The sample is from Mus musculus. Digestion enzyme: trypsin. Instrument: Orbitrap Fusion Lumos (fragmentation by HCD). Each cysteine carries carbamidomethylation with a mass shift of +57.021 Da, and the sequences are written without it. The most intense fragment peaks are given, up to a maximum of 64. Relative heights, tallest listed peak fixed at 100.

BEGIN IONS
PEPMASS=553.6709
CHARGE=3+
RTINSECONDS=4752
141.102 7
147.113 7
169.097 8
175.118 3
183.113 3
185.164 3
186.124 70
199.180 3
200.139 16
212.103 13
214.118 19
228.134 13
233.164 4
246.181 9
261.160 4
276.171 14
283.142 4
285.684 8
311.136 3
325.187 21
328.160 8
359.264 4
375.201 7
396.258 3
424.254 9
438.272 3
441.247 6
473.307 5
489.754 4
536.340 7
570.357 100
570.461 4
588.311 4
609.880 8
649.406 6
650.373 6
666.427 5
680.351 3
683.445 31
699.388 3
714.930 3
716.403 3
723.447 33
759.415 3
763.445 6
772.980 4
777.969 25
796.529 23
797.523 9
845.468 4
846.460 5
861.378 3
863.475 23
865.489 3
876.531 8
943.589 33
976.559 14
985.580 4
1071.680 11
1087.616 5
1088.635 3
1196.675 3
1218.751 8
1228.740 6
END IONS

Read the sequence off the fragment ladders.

The precursor ion (m/z 553.6709, charge 3+) has a neutral mass of 1657.991 Da.

Starting from water plus a proton (19.018), the y series reads from the C-terminus:
y1 147.113: +128.095 = K
y2 246.181: +99.068 = V
y3 359.264: +113.083 = L/I
y4 473.307: +114.043 = N
y5 570.357: +97.050 = P
y6 683.445: +113.088 = L/I
y7 796.529: +113.084 = L/I
y8 943.589: +147.060 = F
y9 1071.680: +128.091 = K
y10 1218.751: +147.071 = F
Beyond the last y ion, up to the whole peptide (MH+): 440.25 = an unassigned stretch

We read the b series from the N-terminus, starting from a proton (1.007):
b2 214.118: +213.111 = possibly G + R, or N + V
b3 328.160: +114.042 = N
b4 441.247: +113.087 = L/I
b5 588.311: +147.064 = F
b6 716.403: +128.092 = K
b7 863.475: +147.072 = F
b8 976.559: +113.084 = L/I

Reading, N- to C-terminus: <213.111>NLFKFLLPNLVK (unresolved stretches are given as masses). Any L could be I.

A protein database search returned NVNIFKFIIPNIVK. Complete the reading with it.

NV accounts for the 213.111 gap (calc. 213.111).
Whole peptide: calculated 1657.992 Da, measured 1657.991.

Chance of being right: 0.99
Peak annotations:
147.113,y1
246.181,y2
359.264,y3
473.307,y4
570.357,y5
285.684,y5++
683.445,y6
796.529,y7
943.589,y8
1071.680,y9
1218.751,y10
609.880,y10++
666.427,y11++
723.447,y12++
772.980,y13++
214.118,b2
328.160,b3
441.247,b4
588.311,b5
716.403,b6
863.475,b7
976.559,b8
714.930,y12-NH3++
311.136,b3-NH3
699.388,b6-NH3
845.468,b7-H2O
186.124,a2
200.139,int(NI-CO)
212.103,int(PN)
228.134,int(NI)
233.164,int(IF-CO)
261.160,int(IF)
276.171,int(FK)
325.187,int(IPN)
375.201,int(NIF)
424.254,int(PNIV)
438.272,int(IIPN)